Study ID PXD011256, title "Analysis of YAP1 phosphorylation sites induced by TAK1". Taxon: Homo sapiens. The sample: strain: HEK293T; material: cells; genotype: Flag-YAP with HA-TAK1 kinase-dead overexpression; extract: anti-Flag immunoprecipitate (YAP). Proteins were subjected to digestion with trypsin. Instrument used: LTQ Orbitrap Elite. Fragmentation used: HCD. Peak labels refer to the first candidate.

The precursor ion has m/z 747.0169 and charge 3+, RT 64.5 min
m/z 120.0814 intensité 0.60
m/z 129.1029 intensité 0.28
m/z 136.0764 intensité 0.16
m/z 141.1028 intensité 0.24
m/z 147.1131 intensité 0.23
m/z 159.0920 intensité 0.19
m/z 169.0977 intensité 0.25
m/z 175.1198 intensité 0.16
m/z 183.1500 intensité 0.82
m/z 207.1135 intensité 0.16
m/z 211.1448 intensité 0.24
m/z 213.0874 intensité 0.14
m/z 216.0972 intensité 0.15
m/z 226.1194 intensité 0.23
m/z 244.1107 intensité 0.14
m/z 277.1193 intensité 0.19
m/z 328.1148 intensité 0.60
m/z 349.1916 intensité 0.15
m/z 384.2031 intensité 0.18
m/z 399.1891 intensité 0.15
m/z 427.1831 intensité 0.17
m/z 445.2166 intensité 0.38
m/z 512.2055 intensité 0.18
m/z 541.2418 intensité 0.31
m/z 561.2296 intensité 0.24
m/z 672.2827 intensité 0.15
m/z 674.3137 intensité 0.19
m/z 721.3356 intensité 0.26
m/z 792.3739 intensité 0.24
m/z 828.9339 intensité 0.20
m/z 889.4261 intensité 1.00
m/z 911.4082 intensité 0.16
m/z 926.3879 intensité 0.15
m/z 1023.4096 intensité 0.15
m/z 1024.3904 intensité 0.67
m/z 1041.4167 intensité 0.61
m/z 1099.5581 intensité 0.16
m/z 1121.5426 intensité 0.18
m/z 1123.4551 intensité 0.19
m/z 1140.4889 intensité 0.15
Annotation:
120.0814: imm F
129.1029: y1-H2O
141.1028: int(PA-CO)
147.1131: y1
159.0920: imm W
169.0977: int(PA)
183.1500: int(IP-CO)
211.1448: int(IP)
213.0874: int(PD)
216.0972: b2
226.1194: int(PAG)
244.1107: int(GW)
277.1193: int(FE)
349.1916: y3
445.2166: y8++
541.2418: int(PAGWE)
561.2296: b5-H2O
672.2827: int(PAGWEM)
674.3137: b6-H2O
721.3356: y6
792.3739: y7
889.4261: y8
1023.4096: b9-H2O
1024.3904: b9-NH3
1041.4167: b9
1099.5581: y10
1123.4551: b10-NH3
1140.4889: b10
Best hit: QSSFEIPDDVPLPAGWEMAK with a sodium ion in place of a proton (+21.982 Da); the site is not settled (confidence 40%)
Neutral mass: 2238.029 Da